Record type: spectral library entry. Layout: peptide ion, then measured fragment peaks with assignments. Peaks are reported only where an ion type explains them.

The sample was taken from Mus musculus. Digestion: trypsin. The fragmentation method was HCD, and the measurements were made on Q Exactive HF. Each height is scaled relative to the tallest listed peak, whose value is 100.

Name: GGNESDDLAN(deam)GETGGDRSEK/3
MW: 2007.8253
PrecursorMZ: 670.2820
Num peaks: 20
102.055 21 Imm-E
115.051 25 b2
229.094 41 b3
244.095 18 int NE
318.093 31 int SDD
341.110 17 b4-NH3
518.236 46 y10²⁺
566.748 18 y11-H2O²⁺
575.751 100 y11²⁺
611.270 77 y12²⁺
667.813 34 y13²⁺
725.328 22 y14²⁺
725.832 35 y14²⁺ M+1
782.843 40 y15²⁺
817.842 17 y16-NH3²⁺
826.358 92 y16²⁺
849.402 35 y8
1035.479 34 y10
1150.494 54 y11
1221.521 29 y12
Assignment confidence: 0.99